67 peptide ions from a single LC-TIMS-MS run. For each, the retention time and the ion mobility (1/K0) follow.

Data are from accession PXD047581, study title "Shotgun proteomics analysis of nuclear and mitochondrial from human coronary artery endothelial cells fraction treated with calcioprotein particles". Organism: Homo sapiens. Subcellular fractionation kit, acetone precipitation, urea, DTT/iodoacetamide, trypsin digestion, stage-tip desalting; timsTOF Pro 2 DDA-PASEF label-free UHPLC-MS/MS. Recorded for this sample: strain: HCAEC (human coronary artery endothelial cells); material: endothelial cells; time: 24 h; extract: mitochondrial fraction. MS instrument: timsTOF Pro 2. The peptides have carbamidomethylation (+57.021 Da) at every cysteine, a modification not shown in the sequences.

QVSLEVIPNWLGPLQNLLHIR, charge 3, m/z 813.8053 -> 1/K0 1.042, RT 54.0 min
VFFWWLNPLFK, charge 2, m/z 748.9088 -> 1/K0 1.022, RT 53.8 min
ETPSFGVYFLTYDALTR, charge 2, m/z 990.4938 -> 1/K0 1.194, RT 51.3 min
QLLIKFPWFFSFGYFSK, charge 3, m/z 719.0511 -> 1/K0 0.878, RT 53.3 min
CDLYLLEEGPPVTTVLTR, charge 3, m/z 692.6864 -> 1/K0 0.864, RT 38.8 min
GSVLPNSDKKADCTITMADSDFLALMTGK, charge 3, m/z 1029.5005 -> 1/K0 1.084, RT 46.6 min
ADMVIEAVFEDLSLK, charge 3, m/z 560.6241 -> 1/K0 0.873, RT 52.7 min
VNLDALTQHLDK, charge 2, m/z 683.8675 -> 1/K0 0.973, RT 27.7 min
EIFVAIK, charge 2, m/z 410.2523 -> 1/K0 0.750, RT 26.2 min
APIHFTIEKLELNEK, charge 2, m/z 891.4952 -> 1/K0 1.182, RT 30.6 min
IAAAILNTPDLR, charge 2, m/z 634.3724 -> 1/K0 0.921, RT 33.0 min
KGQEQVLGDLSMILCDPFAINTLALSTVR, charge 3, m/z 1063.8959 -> 1/K0 1.114, RT 53.6 min
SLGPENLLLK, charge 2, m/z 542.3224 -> 1/K0 0.854, RT 34.3 min
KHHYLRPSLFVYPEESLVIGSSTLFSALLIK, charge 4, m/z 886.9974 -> 1/K0 1.100, RT 52.2 min
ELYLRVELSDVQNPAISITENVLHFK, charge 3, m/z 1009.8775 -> 1/K0 1.200, RT 51.3 min
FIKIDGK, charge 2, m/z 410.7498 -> 1/K0 0.774, RT 11.9 min
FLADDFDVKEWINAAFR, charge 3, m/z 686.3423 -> 1/K0 0.926, RT 51.7 min
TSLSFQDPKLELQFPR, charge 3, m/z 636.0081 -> 1/K0 0.886, RT 41.0 min
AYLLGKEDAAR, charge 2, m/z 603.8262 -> 1/K0 0.925, RT 12.6 min
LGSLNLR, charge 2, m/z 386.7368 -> 1/K0 0.731, RT 11.8 min
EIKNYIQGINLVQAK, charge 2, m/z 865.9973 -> 1/K0 1.108, RT 32.6 min
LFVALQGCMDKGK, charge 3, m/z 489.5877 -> 1/K0 0.781, RT 24.5 min
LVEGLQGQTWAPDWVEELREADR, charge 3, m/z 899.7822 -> 1/K0 0.977, RT 46.2 min
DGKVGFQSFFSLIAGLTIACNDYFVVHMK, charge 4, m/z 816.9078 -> 1/K0 1.032, RT 54.4 min
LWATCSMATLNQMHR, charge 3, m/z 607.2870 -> 1/K0 0.863, RT 20.4 min
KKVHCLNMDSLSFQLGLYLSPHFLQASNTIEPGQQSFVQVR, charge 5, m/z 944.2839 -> 1/K0 1.054, RT 49.0 min
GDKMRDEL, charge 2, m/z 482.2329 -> 1/K0 0.811, RT 8.8 min
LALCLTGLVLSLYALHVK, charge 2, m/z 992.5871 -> 1/K0 1.316, RT 52.9 min
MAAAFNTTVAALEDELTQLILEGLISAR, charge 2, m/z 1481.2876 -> 1/K0 1.466, RT 54.7 min
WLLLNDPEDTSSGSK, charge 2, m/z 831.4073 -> 1/K0 1.049, RT 36.9 min
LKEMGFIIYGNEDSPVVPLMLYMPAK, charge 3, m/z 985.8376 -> 1/K0 1.032, RT 51.8 min
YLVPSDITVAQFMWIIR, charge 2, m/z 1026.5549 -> 1/K0 1.185, RT 53.7 min
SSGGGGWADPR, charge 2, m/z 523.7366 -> 1/K0 0.845, RT 10.6 min
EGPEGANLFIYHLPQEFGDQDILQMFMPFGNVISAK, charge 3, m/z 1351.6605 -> 1/K0 1.178, RT 54.4 min
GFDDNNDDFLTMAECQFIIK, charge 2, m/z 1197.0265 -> 1/K0 1.253, RT 51.2 min
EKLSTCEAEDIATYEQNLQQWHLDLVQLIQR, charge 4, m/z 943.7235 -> 1/K0 1.081, RT 51.2 min
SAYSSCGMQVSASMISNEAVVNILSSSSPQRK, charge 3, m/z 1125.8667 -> 1/K0 1.249, RT 44.8 min
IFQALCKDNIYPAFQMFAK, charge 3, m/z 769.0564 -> 1/K0 1.017, RT 45.9 min
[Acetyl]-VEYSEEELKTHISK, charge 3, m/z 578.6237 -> 1/K0 0.819, RT 25.3 min
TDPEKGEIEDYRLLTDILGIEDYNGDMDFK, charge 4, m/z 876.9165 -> 1/K0 1.060, RT 51.3 min
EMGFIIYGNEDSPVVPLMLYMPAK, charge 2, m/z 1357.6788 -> 1/K0 1.382, RT 53.1 min
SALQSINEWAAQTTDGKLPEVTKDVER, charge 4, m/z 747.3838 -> 1/K0 0.951, RT 40.4 min
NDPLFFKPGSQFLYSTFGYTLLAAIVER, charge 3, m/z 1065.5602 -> 1/K0 1.091, RT 54.4 min
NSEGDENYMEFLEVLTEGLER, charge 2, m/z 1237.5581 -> 1/K0 1.260, RT 53.8 min
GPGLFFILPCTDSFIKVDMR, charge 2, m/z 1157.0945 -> 1/K0 1.281, RT 51.9 min
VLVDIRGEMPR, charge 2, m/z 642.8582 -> 1/K0 0.967, RT 25.4 min
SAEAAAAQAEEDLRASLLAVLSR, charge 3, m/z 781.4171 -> 1/K0 1.040, RT 51.7 min
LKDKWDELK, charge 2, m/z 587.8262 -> 1/K0 0.902, RT 11.6 min
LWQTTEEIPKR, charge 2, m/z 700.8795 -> 1/K0 0.969, RT 17.8 min
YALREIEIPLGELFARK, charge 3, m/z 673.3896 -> 1/K0 0.944, RT 44.1 min
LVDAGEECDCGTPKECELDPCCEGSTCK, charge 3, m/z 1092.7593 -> 1/K0 1.034, RT 20.3 min
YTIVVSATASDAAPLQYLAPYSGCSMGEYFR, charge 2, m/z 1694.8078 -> 1/K0 1.491, RT 50.9 min
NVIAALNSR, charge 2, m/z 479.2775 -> 1/K0 0.819, RT 18.0 min
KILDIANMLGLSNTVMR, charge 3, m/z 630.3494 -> 1/K0 0.842, RT 48.7 min
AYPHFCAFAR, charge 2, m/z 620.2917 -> 1/K0 0.925, RT 20.8 min
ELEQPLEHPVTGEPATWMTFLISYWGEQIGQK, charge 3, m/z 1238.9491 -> 1/K0 1.170, RT 54.1 min
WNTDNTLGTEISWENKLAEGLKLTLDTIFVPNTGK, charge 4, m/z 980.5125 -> 1/K0 1.132, RT 53.9 min
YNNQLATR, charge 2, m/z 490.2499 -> 1/K0 0.822, RT 8.4 min
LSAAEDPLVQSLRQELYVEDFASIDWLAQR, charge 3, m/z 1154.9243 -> 1/K0 1.324, RT 52.7 min
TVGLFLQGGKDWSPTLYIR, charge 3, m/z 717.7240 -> 1/K0 0.999, RT 45.7 min
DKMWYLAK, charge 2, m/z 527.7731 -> 1/K0 0.833, RT 20.8 min
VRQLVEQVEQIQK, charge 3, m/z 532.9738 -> 1/K0 0.798, RT 19.7 min
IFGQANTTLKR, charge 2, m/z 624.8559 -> 1/K0 0.945, RT 13.1 min
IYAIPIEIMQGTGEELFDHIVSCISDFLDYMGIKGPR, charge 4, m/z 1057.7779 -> 1/K0 1.200, RT 54.8 min
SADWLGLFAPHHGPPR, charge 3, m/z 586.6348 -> 1/K0 0.888, RT 35.8 min
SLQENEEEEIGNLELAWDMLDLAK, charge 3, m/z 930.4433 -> 1/K0 1.138, RT 53.4 min
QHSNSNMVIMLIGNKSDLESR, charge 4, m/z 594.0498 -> 1/K0 0.860, RT 32.0 min